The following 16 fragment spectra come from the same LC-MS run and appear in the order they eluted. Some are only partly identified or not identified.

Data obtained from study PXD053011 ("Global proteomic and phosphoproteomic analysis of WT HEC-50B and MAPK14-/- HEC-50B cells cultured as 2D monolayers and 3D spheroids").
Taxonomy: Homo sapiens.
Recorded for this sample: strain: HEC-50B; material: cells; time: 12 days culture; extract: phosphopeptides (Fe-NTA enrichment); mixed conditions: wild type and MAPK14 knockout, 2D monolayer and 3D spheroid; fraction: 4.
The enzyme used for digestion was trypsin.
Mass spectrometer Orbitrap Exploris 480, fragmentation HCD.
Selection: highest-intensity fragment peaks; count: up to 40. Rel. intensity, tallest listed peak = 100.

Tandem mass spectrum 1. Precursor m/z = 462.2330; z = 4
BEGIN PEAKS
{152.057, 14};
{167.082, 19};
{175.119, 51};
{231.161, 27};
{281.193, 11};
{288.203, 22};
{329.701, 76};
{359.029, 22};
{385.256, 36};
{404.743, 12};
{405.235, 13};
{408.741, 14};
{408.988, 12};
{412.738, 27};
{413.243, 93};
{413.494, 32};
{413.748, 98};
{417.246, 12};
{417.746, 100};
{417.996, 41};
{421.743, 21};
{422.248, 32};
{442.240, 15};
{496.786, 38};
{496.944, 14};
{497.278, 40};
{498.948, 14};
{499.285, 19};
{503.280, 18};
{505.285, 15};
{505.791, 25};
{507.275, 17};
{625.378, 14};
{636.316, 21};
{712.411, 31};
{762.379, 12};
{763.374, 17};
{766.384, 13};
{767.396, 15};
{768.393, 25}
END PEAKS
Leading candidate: (tmtpro)-RQS(ph)PS(ph)PSTRPIR, highly likely; alternatively (tmtpro)-RQS(ph)PSPS(ph)TRPIR, less likely
Mods: a TMTpro tag on the N-terminus, phosphorylation on S3 and phosphorylation on S5; Precursor mass error: +2.4 ppm; Bond coverage: 5 of 11; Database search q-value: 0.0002; Source protein: Serine/arginine repetitive matrix protein 1 (SRRM1, Q8IYB3); Organism: Homo sapiens
Assignments (top candidate): 413.748 is y7^2 | 329.701 is b3-H3PO4^2 | 175.119 is y1 | 496.786 is y9-H3PO4^2 | 385.256 is y3 | 712.411 is y6-NH3 | 231.161 is b1^2 | 288.203 is y2 | 442.240 is PSTR internal | 625.378 is y5-NH3 | 405.235 is y7-NH3^2 | 404.743 is y7-H2O^2

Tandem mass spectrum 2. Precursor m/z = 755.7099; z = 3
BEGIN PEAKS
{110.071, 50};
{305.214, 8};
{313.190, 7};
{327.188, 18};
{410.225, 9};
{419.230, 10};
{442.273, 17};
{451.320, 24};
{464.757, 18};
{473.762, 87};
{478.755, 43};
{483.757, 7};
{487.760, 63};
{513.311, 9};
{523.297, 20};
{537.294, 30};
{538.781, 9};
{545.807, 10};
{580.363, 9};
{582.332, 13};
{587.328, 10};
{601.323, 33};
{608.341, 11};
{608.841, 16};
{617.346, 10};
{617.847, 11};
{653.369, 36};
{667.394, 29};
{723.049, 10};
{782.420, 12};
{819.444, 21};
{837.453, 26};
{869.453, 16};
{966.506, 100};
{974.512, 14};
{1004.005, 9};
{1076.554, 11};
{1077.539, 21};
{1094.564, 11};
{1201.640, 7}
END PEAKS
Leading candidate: (tmtpro)-HAS(ph)APSHVQPSDSEK(tmtpro), highly likely
Mods: a TMTpro tag on the N-terminus, phosphorylation on S3 and a TMTpro tag on K15; Precursor mass error: -0.2 ppm; Bond coverage: 9 of 14; Source protein: TBC1 domain family member 4 (TBC1D4, O60343); Organism: Homo sapiens
Assignments: 966.506 is y6 | 487.760 is b7-H3PO4^2 | 110.071 is Imm-H | 653.369 is b4-H3PO4 | 601.323 is b9-H3PO4^2 | 537.294 is b8-H3PO4^2 | 667.394 is y3 | 837.453 is b6-H3PO4 | 451.320 is y1 | 1077.539 is y7-NH3 | 327.188 is b4-H3PO4^2 | 442.273 is b1 | 869.453 is y5 | 974.512 is b7-H3PO4 | 582.332 is b3-H3PO4 | 782.420 is y4 | 1076.554 is y7-H2O | 1094.564 is y7 | 723.049 is prec-H3PO4^3 | 419.230 is b6-H3PO4^2 | 580.363 is y2 | 538.781 is y7-H2O^2 | 513.311 is b2 | 305.214 is whole tag | 1201.640 is b9-H3PO4 | 483.757 is y6^2

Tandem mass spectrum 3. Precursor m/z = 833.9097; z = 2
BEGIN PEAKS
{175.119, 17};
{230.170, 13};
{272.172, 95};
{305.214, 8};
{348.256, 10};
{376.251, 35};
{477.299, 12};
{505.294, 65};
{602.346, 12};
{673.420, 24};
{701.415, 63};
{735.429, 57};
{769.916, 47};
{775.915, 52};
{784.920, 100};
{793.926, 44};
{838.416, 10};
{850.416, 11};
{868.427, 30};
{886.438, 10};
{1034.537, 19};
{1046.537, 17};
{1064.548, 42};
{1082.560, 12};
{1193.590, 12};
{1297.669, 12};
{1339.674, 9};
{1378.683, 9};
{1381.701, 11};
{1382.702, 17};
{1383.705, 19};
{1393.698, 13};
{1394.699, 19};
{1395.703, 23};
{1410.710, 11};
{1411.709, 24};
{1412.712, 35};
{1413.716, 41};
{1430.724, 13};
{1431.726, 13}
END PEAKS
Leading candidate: (tmtpro)-AEPVPGGQTSS(ph)PR, highly likely; alternatively (tmtpro)-AEPVPGGQTS(ph)SPR, less likely
Mods: a TMTpro tag on the N-terminus and phosphorylation on S11; Precursor mass error: +0.0 ppm; Bond coverage: 6 of 12; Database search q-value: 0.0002; Source protein: PDZ domain-containing protein 2 (PDZD2, O15018); Organism: Homo sapiens
Assignments (top candidate): 784.920 is prec-H3PO4^2 | 272.172 is y2 | 505.294 is b2 | 701.415 is b4 | 1064.548 is y11-H3PO4 | 376.251 is b1 | 868.427 is y9-H3PO4 | 673.420 is a4 | 175.119 is y1 | 602.346 is b3 | 1193.590 is y12-H3PO4 | 1297.669 is b11-H3PO4 | 477.299 is a2 | 348.256 is a1 | 305.214 is whole tag

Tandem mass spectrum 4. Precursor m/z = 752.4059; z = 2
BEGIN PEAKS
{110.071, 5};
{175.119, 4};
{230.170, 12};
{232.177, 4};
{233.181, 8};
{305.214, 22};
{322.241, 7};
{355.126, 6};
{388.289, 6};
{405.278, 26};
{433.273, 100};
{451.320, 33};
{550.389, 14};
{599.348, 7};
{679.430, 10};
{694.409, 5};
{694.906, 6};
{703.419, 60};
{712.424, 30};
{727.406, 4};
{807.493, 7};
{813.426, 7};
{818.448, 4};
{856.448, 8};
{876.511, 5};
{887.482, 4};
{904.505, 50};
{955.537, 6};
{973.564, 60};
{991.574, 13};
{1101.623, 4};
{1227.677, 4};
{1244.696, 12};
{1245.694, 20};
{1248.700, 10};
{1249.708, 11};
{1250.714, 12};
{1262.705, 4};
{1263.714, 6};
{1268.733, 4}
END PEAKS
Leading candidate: (tmtpro)-QPS(ph)QEVK(tmtpro), almost certain
Mods: a TMTpro tag on the N-terminus, phosphorylation on S3 and a TMTpro tag on K7; Precursor mass error: -1.2 ppm; Bond coverage: 5 of 6; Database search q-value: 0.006; Source protein: Histone acetyltransferase p300 (EP300, Q09472); Organism: Homo sapiens
Assignments: 433.273 is b1 | 973.564 is y6-H3PO4 | 703.419 is prec-H3PO4^2 | 451.320 is y1 | 405.278 is a1 | 305.214 is whole tag | 550.389 is y2 | 679.430 is y3 | 856.448 is b5-H3PO4 | 599.348 is b3-H3PO4 | 807.493 is y4 | 876.511 is y5-H3PO4 | 727.406 is b4-H3PO4

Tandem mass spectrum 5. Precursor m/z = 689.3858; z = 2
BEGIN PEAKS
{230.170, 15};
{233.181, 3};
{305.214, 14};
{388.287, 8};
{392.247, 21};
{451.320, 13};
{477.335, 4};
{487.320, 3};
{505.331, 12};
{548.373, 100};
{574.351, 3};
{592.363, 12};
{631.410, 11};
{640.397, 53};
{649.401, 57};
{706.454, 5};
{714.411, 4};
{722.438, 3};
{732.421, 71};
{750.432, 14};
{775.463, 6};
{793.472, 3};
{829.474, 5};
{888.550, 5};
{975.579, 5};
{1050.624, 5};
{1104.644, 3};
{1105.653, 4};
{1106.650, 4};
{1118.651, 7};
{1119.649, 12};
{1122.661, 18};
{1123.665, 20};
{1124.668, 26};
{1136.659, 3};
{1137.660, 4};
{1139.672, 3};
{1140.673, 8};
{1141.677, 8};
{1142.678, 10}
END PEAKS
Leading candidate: (tmtpro)-SLSGT(ph)PK(tmtpro), almost certain
Mods: a TMTpro tag on the N-terminus, phosphorylation on T5 and a TMTpro tag on K7; Precursor mass error: +0.6 ppm; Bond coverage: 5 of 6; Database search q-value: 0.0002; Source protein: Protein KIBRA (WWC1, Q8IX03); Organism: Homo sapiens
Assignments: 548.373 is y2 | 732.421 is b5-H3PO4 | 640.397 is prec-H3PO4^2 | 392.247 is b1 | 305.214 is whole tag | 451.320 is y1 | 505.331 is b2 | 592.363 is b3 | 631.410 is y3-H3PO4 | 775.463 is y5-H3PO4 | 888.550 is y6-H3PO4 | 829.474 is b6-H3PO4 | 477.335 is a2 | 574.351 is b3-H2O | 487.320 is b2-H2O

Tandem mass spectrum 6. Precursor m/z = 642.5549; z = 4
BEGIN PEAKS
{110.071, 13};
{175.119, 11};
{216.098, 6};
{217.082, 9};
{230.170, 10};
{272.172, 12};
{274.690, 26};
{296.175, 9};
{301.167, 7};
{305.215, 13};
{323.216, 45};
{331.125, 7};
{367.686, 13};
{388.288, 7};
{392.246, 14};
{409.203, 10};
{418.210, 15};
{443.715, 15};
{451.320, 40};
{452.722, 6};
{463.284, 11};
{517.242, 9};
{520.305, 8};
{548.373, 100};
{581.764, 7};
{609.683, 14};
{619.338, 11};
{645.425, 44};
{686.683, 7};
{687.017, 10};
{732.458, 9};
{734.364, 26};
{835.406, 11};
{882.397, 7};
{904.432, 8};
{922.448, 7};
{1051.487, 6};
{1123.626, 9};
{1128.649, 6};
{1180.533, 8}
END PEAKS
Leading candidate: (tmtpro)-SAS(ph)SDTSEELNSQDSPPK(tmtpro), about even; alternatively (tmtpro)-SASS(ph)DTSEELNSQDSPPK(tmtpro), about even
Source protein: Na(+)/H(+) exchange regulatory cofactor NHE-RF1 (NHERF1, O14745); Organism: Homo sapiens
Assignments (top candidate): 548.373 is y2 | 323.216 is y3^2 | 645.425 is y3 | 451.320 is y1 | 274.690 is y2^2 | 734.364 is b5-H3PO4 | 392.246 is b1 | 305.215 is whole tag | 619.338 is b4-H3PO4 | 835.406 is b6-H3PO4 | 463.284 is b2 | 217.082 is DT internal | 732.458 is y4 | 1180.533 is b9-H3PO4 | 922.448 is b7-H3PO4 | 331.125 is SQD internal | 216.098 is SQ internal | 1051.487 is b8-H3PO4

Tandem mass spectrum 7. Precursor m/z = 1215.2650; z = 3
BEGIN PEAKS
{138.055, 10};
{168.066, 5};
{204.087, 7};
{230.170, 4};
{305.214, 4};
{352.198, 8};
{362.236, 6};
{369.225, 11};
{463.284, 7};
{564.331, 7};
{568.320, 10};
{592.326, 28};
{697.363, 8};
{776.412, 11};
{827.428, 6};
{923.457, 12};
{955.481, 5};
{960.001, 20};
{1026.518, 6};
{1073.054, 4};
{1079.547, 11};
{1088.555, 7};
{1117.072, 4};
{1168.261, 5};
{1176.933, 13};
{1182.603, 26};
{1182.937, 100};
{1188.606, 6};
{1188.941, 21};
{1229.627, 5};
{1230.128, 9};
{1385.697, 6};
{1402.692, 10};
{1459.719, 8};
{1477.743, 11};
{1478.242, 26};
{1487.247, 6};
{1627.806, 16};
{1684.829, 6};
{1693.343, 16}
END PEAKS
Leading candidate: (tmtpro)-GTEPSPGGTPQPSRPVS(ph)PAGPPEGVPEEAQPPR, highly likely
Mods: a TMTpro tag on the N-terminus and phosphorylation on S17; Precursor mass error: +2.5 ppm; Bond coverage: 14 of 32; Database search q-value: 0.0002; Source protein: B-cell CLL/lymphoma 7 protein family member C (BCL7C, Q8WUZ0); Organism: Homo sapiens
Assignments: 1182.937 is prec-H3PO4^3 M+1 | 592.326 is b3 | 1182.603 is prec-H3PO4^3 | 1478.242 is y30-H3PO4^2 M+1 | 960.001 is b17-H3PO4^2 | 1627.806 is y16 | 923.457 is y8 | 1079.547 is y10 | 1477.743 is y30-H3PO4^2 | 369.225 is y3 | 776.412 is b5 | 1402.692 is y13 | 568.320 is y5 | 1230.128 is y24-H3PO4^2 M+1 | 352.198 is y3-NH3 | 1459.719 is y14 | 697.363 is y6 | 564.331 is a3 | 463.284 is b2 | 1088.555 is b9 | 362.236 is b1 | 827.428 is b14^2 | 1229.627 is y24-H3PO4^2 | 1117.072 is y22-H3PO4^2 | 305.214 is whole tag

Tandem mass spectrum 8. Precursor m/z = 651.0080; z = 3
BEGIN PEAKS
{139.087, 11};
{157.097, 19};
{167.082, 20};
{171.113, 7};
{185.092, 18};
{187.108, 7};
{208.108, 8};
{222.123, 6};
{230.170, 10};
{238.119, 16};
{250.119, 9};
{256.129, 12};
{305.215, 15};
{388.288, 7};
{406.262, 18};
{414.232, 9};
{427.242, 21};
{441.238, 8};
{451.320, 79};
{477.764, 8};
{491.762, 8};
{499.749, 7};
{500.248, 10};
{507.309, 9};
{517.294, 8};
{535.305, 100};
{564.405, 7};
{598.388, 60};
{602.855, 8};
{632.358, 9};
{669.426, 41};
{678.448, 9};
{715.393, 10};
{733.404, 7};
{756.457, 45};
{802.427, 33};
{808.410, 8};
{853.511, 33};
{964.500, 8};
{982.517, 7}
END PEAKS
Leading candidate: (tmtpro)-TEPTS(ph)PTPSAFK(tmtpro), highly likely
Mods: a TMTpro tag on the N-terminus, phosphorylation on S5 and a TMTpro tag on K12; Precursor mass error: +1.3 ppm; Bond coverage: 9 of 11; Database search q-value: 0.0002; Source protein: Proline and serine-rich protein 1 (PROSER1, Q86XN7); Organism: Homo sapiens
Assignments: 535.305 is b2 | 451.320 is y1 | 598.388 is y2 | 756.457 is y4 | 669.426 is y3 | 802.427 is b5-H3PO4 | 853.511 is y5 | 167.082 is PS-H2O internal | 157.097 is PS-CO internal | 185.092 is PS internal | 406.262 is b1 | 238.119 is PSA-H2O internal | 305.215 is whole tag | 256.129 is PSA internal | 715.393 is b4-H2O | 632.358 is b3 | 507.309 is a2 | 517.294 is b2-H2O | 733.404 is b4

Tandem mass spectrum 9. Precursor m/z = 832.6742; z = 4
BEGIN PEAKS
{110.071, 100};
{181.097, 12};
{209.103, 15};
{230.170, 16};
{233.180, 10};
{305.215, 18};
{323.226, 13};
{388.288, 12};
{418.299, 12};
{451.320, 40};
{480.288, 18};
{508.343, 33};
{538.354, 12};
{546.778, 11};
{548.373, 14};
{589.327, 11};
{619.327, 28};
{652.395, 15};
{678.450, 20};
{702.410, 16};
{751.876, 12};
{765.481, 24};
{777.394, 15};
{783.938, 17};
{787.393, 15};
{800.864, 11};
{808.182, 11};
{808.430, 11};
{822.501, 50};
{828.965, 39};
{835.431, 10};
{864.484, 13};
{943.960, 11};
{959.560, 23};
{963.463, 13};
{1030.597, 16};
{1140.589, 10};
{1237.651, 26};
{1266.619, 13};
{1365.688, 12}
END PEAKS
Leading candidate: (tmtpro)-S(ph)QSLSSTDSSVHAPSEITVAHGSGLGK(tmtpro), about even; alternatively (tmtpro)-SQS(ph)LSSTDSSVHAPSEITVAHGSGLGK(tmtpro), less likely; alternatively (tmtpro)-SQSLS(ph)STDSSVHAPSEITVAHGSGLGK(tmtpro), less likely
Source protein: Phosphatidylinositide phosphatase SAC2 (INPP5F, Q9Y2H2); Organism: Homo sapiens
Assignments (top candidate): 110.071 is Imm-H | 822.501 is y6 | 451.320 is y1 | 828.965 is y14^2 | 508.343 is y2 | 765.481 is y5 | 959.560 is y7 | 678.450 is y4 | 480.288 is y7^2 | 305.215 is whole tag | 702.410 is b4-H3PO4 | 1030.597 is y8 | 209.103 is HA internal | 787.393 is b13-H3PO4^2 | 1266.619 is b10-H3PO4 | 864.484 is y15^2 | 751.876 is b12-H3PO4^2 | 1365.688 is b11-H3PO4 | 808.430 is prec-H3PO4^4 M+1 | 800.864 is b12^2 | 589.327 is b3-H3PO4 | 808.182 is prec-H3PO4^4 | 943.960 is b16-H3PO4^2

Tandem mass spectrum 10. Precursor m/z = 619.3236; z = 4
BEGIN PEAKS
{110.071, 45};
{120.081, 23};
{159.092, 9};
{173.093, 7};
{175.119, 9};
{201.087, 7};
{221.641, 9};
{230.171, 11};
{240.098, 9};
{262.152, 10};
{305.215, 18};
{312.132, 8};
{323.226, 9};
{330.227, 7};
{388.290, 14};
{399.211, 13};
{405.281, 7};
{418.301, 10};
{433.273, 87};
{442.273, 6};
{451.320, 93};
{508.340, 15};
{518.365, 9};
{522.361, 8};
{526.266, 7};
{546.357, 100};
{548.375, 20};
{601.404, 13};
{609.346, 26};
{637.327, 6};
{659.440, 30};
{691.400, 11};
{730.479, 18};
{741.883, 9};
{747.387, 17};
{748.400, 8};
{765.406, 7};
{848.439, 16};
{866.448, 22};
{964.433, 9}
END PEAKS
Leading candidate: (tmtpro)-QLLAEQVSSHITSS(ph)PLHSR, highly likely; alternatively (tmtpro)-QLLAEQVSSHITS(ph)SPLHSR, less likely
Mods: a TMTpro tag on the N-terminus and phosphorylation on S14; Precursor mass error: +0.1 ppm; Bond coverage: 9 of 18; Source protein: Syntaxin-16 (STX16, O14662); Organism: Homo sapiens
Assignments (top candidate): 546.357 is b2 | 433.273 is b1 | 110.071 is Imm-H | 659.440 is b3 | 609.346 is y5 | 866.448 is y8-H3PO4 | 305.215 is whole tag | 730.479 is b4 | 399.211 is y3 | 262.152 is y2 | 175.119 is y1 | 518.365 is a2 | 964.433 is y8 | 312.132 is SSH internal | 405.281 is a1 | 201.087 is AE internal | 173.093 is AE-CO internal | 765.406 is y7-H3PO4

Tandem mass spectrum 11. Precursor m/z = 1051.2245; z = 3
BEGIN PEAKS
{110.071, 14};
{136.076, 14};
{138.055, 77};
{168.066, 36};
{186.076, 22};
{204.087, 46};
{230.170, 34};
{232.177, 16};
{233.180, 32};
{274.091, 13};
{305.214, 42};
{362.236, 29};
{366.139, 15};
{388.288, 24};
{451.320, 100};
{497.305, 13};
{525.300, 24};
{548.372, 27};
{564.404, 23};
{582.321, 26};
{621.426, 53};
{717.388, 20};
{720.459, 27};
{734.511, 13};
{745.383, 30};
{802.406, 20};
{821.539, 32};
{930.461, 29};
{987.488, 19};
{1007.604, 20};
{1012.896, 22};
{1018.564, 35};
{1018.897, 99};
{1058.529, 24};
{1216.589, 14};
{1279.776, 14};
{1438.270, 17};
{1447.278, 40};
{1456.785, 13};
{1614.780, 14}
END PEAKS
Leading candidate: (tmtpro)-GYGYGQGAGTLS(ph)TDK(tmtpro)GESLGIK(tmtpro), more likely than not; alternatively (tmtpro)-GYGYGQGAGTLST(ph)DK(tmtpro)GESLGIK(tmtpro), less likely
Source protein: Cysteine and glycine-rich protein 1 (CSRP1, P21291); Organism: Homo sapiens
Assignments (top candidate): 451.320 is y1 | 1018.897 is prec-H3PO4^3 M+1 | 621.426 is y3 | 305.214 is whole tag | 1018.564 is prec-H3PO4^3 | 821.539 is y5 | 745.383 is b4 | 362.236 is b1 | 930.461 is b6 | 720.459 is y8^2 | 582.321 is b3 | 1058.529 is b8 | 525.300 is b2 | 564.404 is y2 | 717.388 is a4 | 1007.604 is y7 | 802.406 is b5 | 987.488 is b7 | 1216.589 is b10 | 1614.780 is b14-H3PO4 | 136.076 is Imm-Y | 734.511 is y4 | 497.305 is a2

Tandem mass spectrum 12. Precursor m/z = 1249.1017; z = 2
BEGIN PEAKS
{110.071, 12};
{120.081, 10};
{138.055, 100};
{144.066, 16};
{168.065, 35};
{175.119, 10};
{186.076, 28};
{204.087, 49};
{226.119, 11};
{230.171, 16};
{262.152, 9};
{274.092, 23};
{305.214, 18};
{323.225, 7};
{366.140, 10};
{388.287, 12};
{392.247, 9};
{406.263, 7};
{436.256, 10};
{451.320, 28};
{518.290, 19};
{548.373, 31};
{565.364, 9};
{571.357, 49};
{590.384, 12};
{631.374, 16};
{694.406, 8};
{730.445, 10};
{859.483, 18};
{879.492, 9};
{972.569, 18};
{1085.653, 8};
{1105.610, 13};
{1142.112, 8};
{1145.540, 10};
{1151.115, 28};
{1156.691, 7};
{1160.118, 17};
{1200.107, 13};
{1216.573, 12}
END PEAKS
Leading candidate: (tmtpro)-SGS(ph)IVELIAGGGSSC(cam)S(ph)PVLSR, more likely than not; alternatively (tmtpro)-SGS(ph)IVELIAGGGSS(ph)C(cam)SPVLSR, less likely; alternatively (tmtpro)-SGS(ph)IVELIAGGGS(ph)SC(cam)SPVLSR, less likely
Source protein: Huntingtin (HTT, P42858); Organism: Homo sapiens
Assignments (top candidate): 571.357 is y5 | 518.290 is b3-H3PO4 | 859.483 is b6-H3PO4 | 972.569 is b7-H3PO4 | 305.214 is whole tag | 631.374 is b4-H3PO4 | 1200.107 is prec-H3PO4^2 | 1216.573 is y13-H3PO4 | 730.445 is b5-H3PO4 | 175.119 is y1 | 1145.540 is y12-H3PO4 | 392.247 is b1 | 262.152 is y2 | 1085.653 is b8-H3PO4 | 1156.691 is b9-H3PO4

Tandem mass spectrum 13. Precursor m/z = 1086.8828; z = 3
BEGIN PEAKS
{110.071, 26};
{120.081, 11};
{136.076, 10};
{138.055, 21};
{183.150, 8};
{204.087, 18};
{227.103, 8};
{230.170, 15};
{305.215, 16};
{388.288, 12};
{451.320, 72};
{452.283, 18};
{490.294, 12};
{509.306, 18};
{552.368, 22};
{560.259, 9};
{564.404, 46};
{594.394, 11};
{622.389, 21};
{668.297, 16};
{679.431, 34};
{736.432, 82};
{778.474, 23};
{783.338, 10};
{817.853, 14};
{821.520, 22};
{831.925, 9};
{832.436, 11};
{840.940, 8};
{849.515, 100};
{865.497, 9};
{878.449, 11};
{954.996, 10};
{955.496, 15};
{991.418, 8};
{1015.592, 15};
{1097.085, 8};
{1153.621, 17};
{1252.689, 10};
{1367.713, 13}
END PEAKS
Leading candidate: (tmtpro)-FGINIPS(ph)PEHSNTIDVC(cam)NTVDIK(tmtpro), more likely than not; alternatively (tmtpro)-FGINIPSPEHS(ph)NTIDVC(cam)NTVDIK(tmtpro), less likely
Source protein: E3 ubiquitin-protein ligase MSL2 (MSL2, Q9HCI7); Organism: Homo sapiens
Assignments (top candidate): 849.515 is b5 | 736.432 is b4 | 451.320 is y1 | 564.404 is y2 | 679.431 is y3 | 110.071 is Imm-H | 821.520 is a5 | 622.389 is b3 | 509.306 is b2 | 452.283 is b1 | 1153.621 is y7 | 305.215 is whole tag | 1015.592 is b7-H3PO4 | 955.496 is b15-H3PO4^2 M+1 | 1367.713 is y9 | 120.081 is Imm-F | 594.394 is a3 | 1252.689 is y8 | 954.996 is b15-H3PO4^2 | 840.940 is b13-H3PO4^2 | 227.103 is PE internal

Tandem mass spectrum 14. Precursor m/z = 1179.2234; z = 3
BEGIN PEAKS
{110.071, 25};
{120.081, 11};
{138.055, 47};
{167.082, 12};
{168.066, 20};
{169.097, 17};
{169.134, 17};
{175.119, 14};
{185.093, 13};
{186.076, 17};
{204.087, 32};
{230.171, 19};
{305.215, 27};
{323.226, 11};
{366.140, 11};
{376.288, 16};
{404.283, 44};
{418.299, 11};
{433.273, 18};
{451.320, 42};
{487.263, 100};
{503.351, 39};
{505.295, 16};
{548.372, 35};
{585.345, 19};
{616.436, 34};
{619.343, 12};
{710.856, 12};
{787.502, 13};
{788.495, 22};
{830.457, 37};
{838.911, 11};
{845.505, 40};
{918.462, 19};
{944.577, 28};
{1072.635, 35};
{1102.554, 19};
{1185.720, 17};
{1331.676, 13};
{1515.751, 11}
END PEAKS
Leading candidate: (tmtpro)-AEPLDPEADS(ph)HVEVFGDEPEQQLSPIFR, about even
Assignments: 830.457 is b5 | 305.215 is whole tag | 110.071 is Imm-H | 505.295 is b2 | 175.119 is y1 | 838.911 is b13-H3PO4^2 | 120.081 is Imm-F | 1515.751 is y13

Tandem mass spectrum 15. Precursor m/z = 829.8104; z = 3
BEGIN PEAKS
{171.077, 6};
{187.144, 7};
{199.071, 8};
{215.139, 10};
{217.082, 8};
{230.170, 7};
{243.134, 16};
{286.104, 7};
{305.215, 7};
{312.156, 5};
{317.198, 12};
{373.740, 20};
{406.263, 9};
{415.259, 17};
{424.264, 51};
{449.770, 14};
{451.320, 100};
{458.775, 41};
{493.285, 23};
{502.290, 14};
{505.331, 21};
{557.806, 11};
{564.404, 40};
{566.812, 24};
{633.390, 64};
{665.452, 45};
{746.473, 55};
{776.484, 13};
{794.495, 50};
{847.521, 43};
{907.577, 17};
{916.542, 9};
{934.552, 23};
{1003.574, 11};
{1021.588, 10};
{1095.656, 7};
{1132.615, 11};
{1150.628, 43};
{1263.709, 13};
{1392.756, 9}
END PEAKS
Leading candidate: (tmtpro)-TVQLTSSELESTLETLK(tmtpro), almost certain
Mods: a TMTpro tag on the N-terminus and a TMTpro tag on K17; Precursor mass error: +4.7 ppm; Bond coverage: 15 of 16; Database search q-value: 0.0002; Source protein: Leucine-rich PPR motif-containing protein, mitochondrial (LRPPRC, P42704); Organism: Homo sapiens
Assignments: 451.320 is y1 | 633.390 is b3 | 746.473 is b4 | 794.495 is y4 | 665.452 is y3 | 1150.628 is b8 | 847.521 is b5 | 564.404 is y2 | 934.552 is b6 | 505.331 is b2 | 907.577 is y5 | 243.134 is EL internal | 776.484 is y4-H2O | 1263.709 is b9 | 1132.615 is b8-H2O | 1003.574 is b7-H2O | 215.139 is LT internal | 1021.588 is b7 | 1392.756 is b10 | 406.263 is b1 | 916.542 is b6-H2O | 217.082 is SE internal | 199.071 is SE-H2O internal | 305.215 is whole tag | 187.144 is LT-CO internal | 1095.656 is y7

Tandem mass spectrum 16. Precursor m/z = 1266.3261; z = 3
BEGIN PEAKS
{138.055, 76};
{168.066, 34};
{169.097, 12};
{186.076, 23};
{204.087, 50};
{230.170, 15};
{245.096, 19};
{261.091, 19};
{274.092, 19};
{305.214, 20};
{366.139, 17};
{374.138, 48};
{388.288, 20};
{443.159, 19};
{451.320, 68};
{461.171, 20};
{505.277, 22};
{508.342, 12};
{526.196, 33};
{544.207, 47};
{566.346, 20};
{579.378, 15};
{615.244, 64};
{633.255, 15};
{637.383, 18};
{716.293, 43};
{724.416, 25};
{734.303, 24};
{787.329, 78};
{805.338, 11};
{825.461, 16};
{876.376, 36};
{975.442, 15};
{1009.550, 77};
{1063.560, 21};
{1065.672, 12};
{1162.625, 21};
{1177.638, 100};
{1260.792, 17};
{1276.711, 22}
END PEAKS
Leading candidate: (ac)-AMESTATAAVAAELVSADK(tmtpro)IEDVPAPSTSADK(tmtpro), almost certain
Mods: acetylation on the N-terminus, a TMTpro tag on K19 and a TMTpro tag on K32; Precursor mass error: -0.5 ppm; Bond coverage: 16 of 31; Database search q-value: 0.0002; Source protein: Nuclear autoantigenic sperm protein (NASP, P49321); Organism: Homo sapiens
Assignments: 1177.638 is y9 | 787.329 is b8-H2O | 1009.550 is y7 | 451.320 is y1 | 615.244 is b6-H2O | 374.138 is b3 | 544.207 is b5-H2O | 716.293 is b7-H2O | 876.376 is b9 | 724.416 is y4 | 734.303 is b7 | 505.277 is y7^2 | 1276.711 is y10 | 1063.560 is y8-NH3 | 305.214 is whole tag | 461.171 is b4 | 566.346 is y2 | 245.096 is b2 | 261.091 is ME internal | 443.159 is b4-H2O | 637.383 is y3 | 825.461 is y5 | 975.442 is b10 | 633.255 is b6 | 169.097 is PA internal | 805.338 is b8